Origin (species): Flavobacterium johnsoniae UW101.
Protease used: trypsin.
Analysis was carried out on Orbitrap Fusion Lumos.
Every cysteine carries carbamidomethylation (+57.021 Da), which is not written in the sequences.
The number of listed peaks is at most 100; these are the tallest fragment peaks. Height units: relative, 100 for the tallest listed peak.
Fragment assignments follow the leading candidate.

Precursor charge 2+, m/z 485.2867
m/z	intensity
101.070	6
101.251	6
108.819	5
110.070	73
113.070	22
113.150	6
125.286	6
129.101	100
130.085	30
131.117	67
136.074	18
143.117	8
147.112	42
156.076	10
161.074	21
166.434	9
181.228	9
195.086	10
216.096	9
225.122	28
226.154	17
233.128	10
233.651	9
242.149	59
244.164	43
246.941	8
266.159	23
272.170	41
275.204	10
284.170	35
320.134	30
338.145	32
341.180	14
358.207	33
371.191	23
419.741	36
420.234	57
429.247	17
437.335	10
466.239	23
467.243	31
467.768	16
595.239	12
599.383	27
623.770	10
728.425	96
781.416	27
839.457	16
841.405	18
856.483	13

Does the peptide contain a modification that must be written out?
No, there is none to report.

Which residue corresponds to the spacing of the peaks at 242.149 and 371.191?
That is a gap of 129.042, so it matches glutamate (E) (residue mass 129.043).

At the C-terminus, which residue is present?
Lysine (K).

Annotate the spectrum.
y1-H2O (129.10); y6 (728.43); b2 (242.15); y7-NH3^2+ (420.23); y2 (244.16); y1 (147.11); y7-H2O^2+ (419.74); y3 (358.21); b4-NH3 (467.24); y1-NH3 (130.09); b2-NH3 (225.12); y5 (599.38); b3 (371.19); y2-H2O (226.15); y7-NH3 (839.46); y3-NH3 (341.18); y7 (856.48); immonium Q (101.07)

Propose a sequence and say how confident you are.
- LQELKNPK | firm

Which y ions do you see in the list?
y1, y2, y3, y5, y6 and y7.

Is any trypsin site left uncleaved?
Number missed: 1, directly after K5.

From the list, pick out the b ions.
b2 and b3.

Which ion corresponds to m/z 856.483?
mz=856.483; ion=y7; description=the last 7 residues (QELKNPK), charge 1+